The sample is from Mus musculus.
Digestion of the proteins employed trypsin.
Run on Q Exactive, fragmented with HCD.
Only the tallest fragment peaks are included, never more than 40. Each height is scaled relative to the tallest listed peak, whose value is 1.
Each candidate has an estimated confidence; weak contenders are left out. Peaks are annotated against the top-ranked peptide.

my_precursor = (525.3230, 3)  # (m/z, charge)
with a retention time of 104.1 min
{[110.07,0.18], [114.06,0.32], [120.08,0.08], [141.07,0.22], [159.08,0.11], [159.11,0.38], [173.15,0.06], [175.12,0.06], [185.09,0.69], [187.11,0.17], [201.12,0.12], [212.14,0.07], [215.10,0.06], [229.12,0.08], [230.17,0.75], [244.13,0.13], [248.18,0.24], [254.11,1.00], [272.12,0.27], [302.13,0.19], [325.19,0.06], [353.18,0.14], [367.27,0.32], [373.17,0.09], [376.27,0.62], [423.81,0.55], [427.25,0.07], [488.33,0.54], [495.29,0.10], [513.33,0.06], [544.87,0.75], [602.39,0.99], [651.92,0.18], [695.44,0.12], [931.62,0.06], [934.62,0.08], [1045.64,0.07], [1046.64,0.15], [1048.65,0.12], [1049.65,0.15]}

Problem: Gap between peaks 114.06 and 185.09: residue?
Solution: The two peaks differ by 71.03; this matches alanine (A), residue mass 71.04.

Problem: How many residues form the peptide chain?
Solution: 10 amino acid residues.

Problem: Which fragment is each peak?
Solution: 376.27 y(1); 367.27 y(2)(2+); 423.81 y(3)(2+); 488.33 y(4)(2+); 544.87 y(5)(2+); 602.39 y(6)(2+); 651.92 y(7)(2+); 695.44 y(8)(2+); 114.06 b(1); 185.09 b(2); 272.12 b(3); 254.11 b(3)-18; 353.18 b(4)-18; 244.13 a(3); 141.07 int(AS-18); 159.08 int(AS); 159.11 int(SV-28); 187.11 int(SV); 201.12 int(DL-28); 215.10 int(VD); 229.12 int(DL); 302.13 int(SVD); 373.17 int(ASVD); 230.17 tag ion

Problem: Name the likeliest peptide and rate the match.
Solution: {"(+42.01)-AASVDLELK(+229.16)K(+229.16)": "firm"}

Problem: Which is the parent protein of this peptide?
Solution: Prefoldin subunit 1 (Pfdn1, Q9CWM4), residues 2 to 11.

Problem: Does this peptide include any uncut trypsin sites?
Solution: The missed-cleavage count is 1, with no cut after K9.

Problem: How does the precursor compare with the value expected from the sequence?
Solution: The theoretical value, m/z 525.3237, yields a relative error of -1.3 ppm.

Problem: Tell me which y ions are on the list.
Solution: y1, y2, y3, y4, y5, y6, y7 and y8.